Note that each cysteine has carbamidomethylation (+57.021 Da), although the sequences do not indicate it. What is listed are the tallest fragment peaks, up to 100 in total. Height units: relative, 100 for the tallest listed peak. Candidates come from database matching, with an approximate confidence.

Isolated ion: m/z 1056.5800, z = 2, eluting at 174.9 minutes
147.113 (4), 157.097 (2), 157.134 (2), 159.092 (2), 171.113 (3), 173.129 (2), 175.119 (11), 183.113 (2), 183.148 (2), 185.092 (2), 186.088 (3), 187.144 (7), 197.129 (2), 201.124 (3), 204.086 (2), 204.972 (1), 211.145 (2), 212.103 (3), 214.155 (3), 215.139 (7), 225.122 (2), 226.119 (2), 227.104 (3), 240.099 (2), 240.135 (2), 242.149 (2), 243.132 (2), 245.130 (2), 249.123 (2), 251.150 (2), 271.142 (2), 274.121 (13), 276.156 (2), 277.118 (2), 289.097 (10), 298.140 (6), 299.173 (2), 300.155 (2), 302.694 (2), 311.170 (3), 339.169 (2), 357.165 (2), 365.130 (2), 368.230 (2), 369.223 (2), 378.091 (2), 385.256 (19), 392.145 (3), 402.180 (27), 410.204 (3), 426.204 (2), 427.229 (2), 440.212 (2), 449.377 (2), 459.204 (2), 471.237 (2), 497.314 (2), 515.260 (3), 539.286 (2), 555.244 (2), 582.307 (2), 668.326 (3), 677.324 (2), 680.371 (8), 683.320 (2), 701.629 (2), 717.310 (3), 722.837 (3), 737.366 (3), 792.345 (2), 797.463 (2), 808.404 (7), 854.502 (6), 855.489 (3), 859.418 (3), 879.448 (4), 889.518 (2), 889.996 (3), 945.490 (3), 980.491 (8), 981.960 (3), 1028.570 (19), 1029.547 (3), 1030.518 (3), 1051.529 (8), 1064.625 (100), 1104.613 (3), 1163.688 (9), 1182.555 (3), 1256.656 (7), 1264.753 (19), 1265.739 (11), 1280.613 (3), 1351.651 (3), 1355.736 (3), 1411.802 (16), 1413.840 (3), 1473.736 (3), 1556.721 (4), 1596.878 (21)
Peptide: LCQIGQFTVPLGGQQVPLR picked at isotope +1
Estimated confidence: high
PTMs: only the fixed ones
Calculated monoisotopic mass: 2110.1357 Da
Bonds covered: 9 of 18
Protein's organism: Homo sapiens
Measured neutral mass: 2111.145 Da (M+1 peak)
Assignments: y1 +R = 175.119; y3 +PL = 385.256; y7 = 797.463; y10 +PLG = 1064.625; y11 +V = 1163.688; y13 +FT = 1411.802; y15 +GQ = 1596.878; y16(2+) +I = 855.489; b2 +LC = 274.121; b3 +Q = 402.180; b4 +I = 515.260; y3-NH3 = 368.230; b6-NH3 = 683.320; int IG = 171.113; int TV-CO = 173.129; int TV-H2O = 183.113; int PL-CO = 183.148; int GQ = 186.088; int VP = 197.129; int TV = 201.124; int PL = 211.145; int QI-CO = 214.155; int QI = 242.149; int FT = 249.123; int CQ = 289.097; int QIG = 299.173; int QIGQ = 427.229; int CQIG = 459.204

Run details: organism=Homo sapiens. Experimental condition: material: colon mucosa biopsy (sigmoid); clinical group: ulcerative colitis (non-inflamed tissue); method: nanoLC C18, Q Exactive Plus, positive DDA, label-free. The proteins underwent trypsin digestion. Spectra were acquired by HCD fragmentation.